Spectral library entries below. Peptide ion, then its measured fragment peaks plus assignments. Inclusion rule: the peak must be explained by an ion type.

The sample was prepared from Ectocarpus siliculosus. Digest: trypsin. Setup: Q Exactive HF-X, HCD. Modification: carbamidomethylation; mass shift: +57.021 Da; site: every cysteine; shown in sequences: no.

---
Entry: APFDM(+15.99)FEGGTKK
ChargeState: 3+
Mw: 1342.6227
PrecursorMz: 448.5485
mzs: [120.0812, 129.1026, 490.2986, 141.1024, 102.0556, 130.0865, 147.1130, 507.1911, 578.2272, 619.3467, 360.1559, 588.2755, 601.3307, 424.8713, 169.0978, 766.4113, 431.1957, 245.6541]
intensities: [100, 68, 40, 20, 20, 18, 17, 15, 12, 11, 11, 11, 11, 10, 9, 8, 7, 7]
label: ["imm F", "y1-H2O", "y5", "a2", "imm E", "y1-NH3", "y1", "int PFDM(+15.99)", "b5", "y6", "int PFD", "y10++", "y6-H2O", "y11+++", "b2", "y7", "b4", "y5++"]
Est. probability: 99%